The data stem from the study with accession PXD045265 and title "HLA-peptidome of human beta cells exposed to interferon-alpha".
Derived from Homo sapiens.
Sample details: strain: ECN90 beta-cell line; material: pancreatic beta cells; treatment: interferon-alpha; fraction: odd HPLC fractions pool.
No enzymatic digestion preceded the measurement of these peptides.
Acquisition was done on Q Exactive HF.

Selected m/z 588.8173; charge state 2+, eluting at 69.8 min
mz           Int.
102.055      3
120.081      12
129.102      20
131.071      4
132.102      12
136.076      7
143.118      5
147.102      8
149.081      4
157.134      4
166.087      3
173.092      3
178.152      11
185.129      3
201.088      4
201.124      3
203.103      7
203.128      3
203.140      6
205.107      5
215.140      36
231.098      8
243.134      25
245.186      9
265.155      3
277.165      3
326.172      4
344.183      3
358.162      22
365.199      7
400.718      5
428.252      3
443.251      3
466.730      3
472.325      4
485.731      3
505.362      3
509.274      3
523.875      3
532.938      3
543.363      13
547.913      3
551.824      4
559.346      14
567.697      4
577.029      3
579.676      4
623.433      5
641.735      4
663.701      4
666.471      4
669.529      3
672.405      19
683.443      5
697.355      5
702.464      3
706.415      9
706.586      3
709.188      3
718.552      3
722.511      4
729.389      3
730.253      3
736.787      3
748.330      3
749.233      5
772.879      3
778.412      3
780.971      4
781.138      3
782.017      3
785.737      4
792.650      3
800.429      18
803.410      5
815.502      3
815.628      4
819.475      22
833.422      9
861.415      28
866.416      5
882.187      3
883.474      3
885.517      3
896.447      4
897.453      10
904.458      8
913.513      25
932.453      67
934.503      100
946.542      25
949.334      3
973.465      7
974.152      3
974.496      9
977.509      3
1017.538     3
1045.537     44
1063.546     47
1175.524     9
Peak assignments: 132.102 = y1 | 203.140 = y2 | 472.325 = y4 | 543.363 = y5 | 672.405 = y6 | 819.475 = y7 | 934.503 = y8 | 1063.546 = y9 | 243.134 = b2 | 358.162 = b3 | 861.415 = b7 | 974.496 = b8 | 1045.537 = b9 | 185.129 = y2-H2O | 215.140 = a2 | 833.422 = a7 | 1017.538 = a9 | 173.092 = int. EA-CO | 201.088 = int. EA | 102.055 = imm. E | 120.081 = imm. F
Interpretation: IEDFEARIAL
Confidence in the match: firm
Calculated monoisotopic mass: 1175.6186 Da
Mass error: +1.2 ppm
Backbone bonds with an ion: 9 of 9
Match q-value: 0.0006
Protein: NADH dehydrogenase [ubiquinone] 1 alpha subcomplex subunit 13 (NDUFA13, Q9P0J0)
Protein's organism: Homo sapiens